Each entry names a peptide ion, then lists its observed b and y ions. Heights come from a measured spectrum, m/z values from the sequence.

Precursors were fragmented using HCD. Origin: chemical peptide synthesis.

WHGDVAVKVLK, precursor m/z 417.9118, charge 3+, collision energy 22
147.113 20 y1
244.184 6 y4^2
260.197 6 y2
293.718 11 y5^2
324.146 44 b2
329.237 10 y6^2
333.653 2 b6^2
359.265 15 y3
378.771 56 y7^2
464.795 97 y9^2
487.360 24 y4
496.194 20 b4
496.769 10 b9^2
533.324 100 y10^2
553.311 11 b10^2
586.429 26 y5
595.262 19 b5
657.466 14 y6
666.299 21 b6
765.368 13 b7
928.583 2 y9

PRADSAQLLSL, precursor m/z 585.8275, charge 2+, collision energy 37
132.102 11 y1
219.134 31 y2
254.161 2 b2
299.651 5 b6^2
363.680 22 b7^2
420.222 5 b8^2
440.225 8 b4
520.280 1 b10^2
527.257 7 b5
598.294 25 b6
726.353 100 b7
839.437 62 b8
952.521 14 b9
1039.553 2 b10

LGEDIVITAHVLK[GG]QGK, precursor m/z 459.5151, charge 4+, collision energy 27
147.113 3 y1
171.113 3 b2
204.134 4 y2
300.155 4 b3
332.193 3 y3
403.575 4 y10^3
415.182 26 b4
462.275 21 y7^2
497.793 15 y8^2
528.266 27 b5
548.317 65 y9^2
574.331 7 y4
604.859 100 y10^2
627.335 8 b6
654.393 15 y11^2
687.415 13 y5
710.935 2 y12^2
768.449 3 y13^2
786.483 10 y6
923.542 3 y7
994.579 2 y8
1095.627 1 y9

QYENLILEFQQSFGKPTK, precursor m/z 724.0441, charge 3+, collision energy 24
292.129 8 b2
345.213 15 y3
584.311 15 y10^2
648.833 23 y11^2
677.398 4 y6
705.375 100 y12^2
761.917 85 y13^2
764.430 8 y7
818.459 23 y14^2
875.480 27 y15^2
892.489 8 y8
940.002 31 y16^2
1021.533 8 y17^2

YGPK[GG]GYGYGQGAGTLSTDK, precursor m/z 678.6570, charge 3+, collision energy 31
147.113 9 y1
221.092 17 b2
262.140 6 y2
318.145 5 b3
363.187 9 y3
419.198 2 b7^2
450.219 26 y4
489.249 5 y10^2
500.730 4 b8^2
517.759 3 y11^2
529.241 3 b9^2
560.283 20 b4
563.304 15 y5
599.291 11 y12^2
617.304 20 b5
621.781 6 b11^2
627.802 2 y13^2
657.299 7 b12^2
664.351 11 y6
721.373 66 y7
780.367 28 b6
792.410 23 y8
837.389 35 b7
849.431 100 y9
907.439 6 y17^2
935.950 4 y18^2
977.490 6 y10
1000.452 18 b8
1034.511 19 y11
1057.474 10 b9
1185.532 8 b10

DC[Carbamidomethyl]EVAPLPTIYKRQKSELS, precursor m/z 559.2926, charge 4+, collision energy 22
106.050 2 y1
276.065 18 b2
405.107 9 b3
483.940 45 y12^3
504.176 9 b4
553.986 33 y14^3
575.213 29 b5
577.665 25 y15^3
610.688 8 y16^3
626.356 2 y10^2
653.702 10 y17^3
672.266 18 b6
676.880 6 y11^2
725.407 100 y12^2
781.949 3 y13^2
785.350 6 b7
830.475 13 y14^2
865.994 4 y15^2

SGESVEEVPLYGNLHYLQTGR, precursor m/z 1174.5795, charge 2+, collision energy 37
145.061 10 b2
175.119 7 y1
232.140 6 y2
274.103 28 b3
333.188 9 y3
361.135 15 b4
460.204 8 b5
461.247 11 y4
574.331 15 y5
579.804 2 y10^2
589.246 7 b6
661.336 4 y11^2
718.289 8 b7
737.394 20 y6
766.404 9 y13^2
817.357 2 b8
874.453 23 y7
987.537 9 y8
1101.580 4 y9
1158.601 23 y10
1321.665 16 y11
1434.749 6 y12
1531.802 100 y13
1630.870 7 y14
1759.913 3 y15
1888.955 3 y16

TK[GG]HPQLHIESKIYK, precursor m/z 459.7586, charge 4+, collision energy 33
147.113 33 y1
241.130 3 b3^2
310.176 41 y2
319.697 13 y5^2
344.193 7 b2
410.227 4 b6^2
423.260 22 y3
440.761 9 y7^2
452.594 56 y11^3
478.757 12 b7^2
481.252 13 b3
498.281 36 y12^3
509.290 16 y8^2
565.832 9 y9^2
599.820 3 b9^2
629.861 7 y10^2
638.387 31 y5
643.336 4 b10^2
678.388 100 y11^2
746.917 28 y12^2
767.430 35 y6
819.447 4 b6
880.514 19 y7
1017.573 8 y8

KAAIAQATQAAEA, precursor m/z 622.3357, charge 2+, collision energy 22
200.139 2 b2
219.098 44 y2
271.176 5 b3
290.135 21 y3
361.172 11 y4
378.224 2 b8^2
384.261 27 b4
442.253 18 b9^2
455.298 14 b5
477.772 99 b10^2
489.230 6 y5
513.291 90 b11^2
577.812 100 b12^2
583.356 18 b6
590.278 6 y6
654.393 13 b7
661.315 5 y7
755.441 11 b8
789.374 3 y8
860.411 6 y9
883.500 23 b9
954.537 34 b10
973.495 1 y10
1025.574 62 b11

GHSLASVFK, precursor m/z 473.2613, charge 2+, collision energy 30
147.113 46 y1
195.088 100 b2
282.120 16 b3
294.181 43 y2
393.250 5 y3
395.204 3 b4
444.751 20 y8^2
466.241 9 b5
480.282 9 y4
551.319 15 y5
553.273 8 b6
652.341 10 b7
664.403 22 y6
751.435 82 y7

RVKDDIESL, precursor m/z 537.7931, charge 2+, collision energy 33
132.102 39 y1
219.134 87 y2
256.177 9 b2
307.666 28 b5^2
348.177 4 y3
364.208 15 b6^2
384.272 7 b3
428.730 21 b7^2
472.246 36 b8^2
499.299 21 b4
614.326 100 b5
727.410 43 b6
856.452 99 b7
943.484 12 b8